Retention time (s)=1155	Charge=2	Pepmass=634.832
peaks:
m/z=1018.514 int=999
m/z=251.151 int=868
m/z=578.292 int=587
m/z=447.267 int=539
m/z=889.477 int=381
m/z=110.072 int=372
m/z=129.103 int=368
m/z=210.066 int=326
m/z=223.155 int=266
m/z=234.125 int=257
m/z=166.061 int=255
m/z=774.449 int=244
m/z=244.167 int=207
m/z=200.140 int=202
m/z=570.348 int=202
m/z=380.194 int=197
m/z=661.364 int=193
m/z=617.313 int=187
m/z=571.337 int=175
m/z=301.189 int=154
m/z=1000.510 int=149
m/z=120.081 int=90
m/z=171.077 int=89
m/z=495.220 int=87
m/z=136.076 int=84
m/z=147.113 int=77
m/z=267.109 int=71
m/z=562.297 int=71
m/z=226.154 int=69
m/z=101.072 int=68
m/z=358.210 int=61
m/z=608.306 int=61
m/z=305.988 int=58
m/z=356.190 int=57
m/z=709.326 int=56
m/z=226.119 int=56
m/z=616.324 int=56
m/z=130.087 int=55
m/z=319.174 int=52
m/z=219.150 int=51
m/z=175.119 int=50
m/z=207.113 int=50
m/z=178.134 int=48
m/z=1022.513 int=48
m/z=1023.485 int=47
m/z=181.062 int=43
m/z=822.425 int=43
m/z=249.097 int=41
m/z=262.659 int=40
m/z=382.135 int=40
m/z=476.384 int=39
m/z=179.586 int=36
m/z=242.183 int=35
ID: LHEDLVDKGSR
Assignment confidence: 99%
PTMs: none
Monoisotopic mass: 1267.6521 Da
Bonds covered: 9 of 10
Source protein: Methenyltetrahydrofolate cyclohydrolase (5,10-methenyltetrahydrofolate 5-hydrolase) (fchA, Q189R9)
Order taken from the database: G9-S10
Peak labels: immonium H (110.072), y1 (175.119), a2 (223.155), internal HE-H2O (249.097), b2 (251.151), internal HE (267.109), y3 (319.174), b3 (380.194), internal HED (382.135), y4 (447.267), b4 (495.220), y5 (562.297), y10(2+) (578.292), b5 (608.306), y6 (661.364), y7 (774.449), y8 (889.477), y9-H2O (1000.510), y9 (1018.514)

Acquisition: The sample was sourced from Clostridioides difficile 630. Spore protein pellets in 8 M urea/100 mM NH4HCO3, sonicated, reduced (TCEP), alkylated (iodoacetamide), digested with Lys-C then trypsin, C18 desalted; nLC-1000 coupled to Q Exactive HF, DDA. Recorded for this sample: strain: 630; material: spores; extract: total spore proteins, urea 8 M. The digesting enzyme was trypsin. MS/MS on Q Exactive HF, fragmentation by HCD.